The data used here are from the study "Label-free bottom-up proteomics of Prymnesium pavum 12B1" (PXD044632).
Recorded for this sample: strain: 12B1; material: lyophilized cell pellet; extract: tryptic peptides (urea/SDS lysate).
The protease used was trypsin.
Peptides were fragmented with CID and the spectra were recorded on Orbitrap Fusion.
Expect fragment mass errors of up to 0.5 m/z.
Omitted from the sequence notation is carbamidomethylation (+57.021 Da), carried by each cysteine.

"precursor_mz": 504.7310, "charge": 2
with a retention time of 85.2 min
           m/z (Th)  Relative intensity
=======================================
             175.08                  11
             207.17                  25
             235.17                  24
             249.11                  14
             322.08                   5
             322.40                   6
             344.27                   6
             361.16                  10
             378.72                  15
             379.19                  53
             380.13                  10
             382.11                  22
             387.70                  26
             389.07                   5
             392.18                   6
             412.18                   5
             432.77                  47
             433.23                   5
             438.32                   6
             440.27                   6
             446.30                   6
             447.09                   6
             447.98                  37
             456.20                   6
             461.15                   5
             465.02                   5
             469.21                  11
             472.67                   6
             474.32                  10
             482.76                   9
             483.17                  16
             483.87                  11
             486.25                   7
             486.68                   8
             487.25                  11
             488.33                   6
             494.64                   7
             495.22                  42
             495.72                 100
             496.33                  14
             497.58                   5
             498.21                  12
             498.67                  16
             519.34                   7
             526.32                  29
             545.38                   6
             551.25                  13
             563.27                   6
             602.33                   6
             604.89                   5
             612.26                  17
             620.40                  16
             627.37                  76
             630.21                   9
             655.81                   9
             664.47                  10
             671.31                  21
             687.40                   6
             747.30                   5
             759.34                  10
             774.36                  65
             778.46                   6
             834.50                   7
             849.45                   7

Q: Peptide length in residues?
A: Length: 8 residues.

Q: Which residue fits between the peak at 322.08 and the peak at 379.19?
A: The difference is 57.11, which corresponds to glycine (G), residue mass 57.02.

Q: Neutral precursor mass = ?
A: 1007.447 Da, from (m/z − 1.00728) × 2.

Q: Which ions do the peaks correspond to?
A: y1 +R 175.08, y2 +F 322.08, y3 +G 379.19, y4 +F 526.32, y5 +T 627.37, y6 +M(ox) 774.36, y6++ 387.70, y7++ +Y 469.21, b2 +AY 235.17, b3 +M(ox) 382.11, b4 +T 483.17, b5 +F 630.21, b6 +G 687.40, y3-H2O 361.16, b5-H2O 612.26, a2 207.17, precursor-H2O++ 495.72, y3 13C 380.13

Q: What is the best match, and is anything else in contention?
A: AYM(ox)TFGFR
ID confidence: very strong
Other candidates: -

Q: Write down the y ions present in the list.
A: y1, y2, y3, y4, y5, y6 and y7.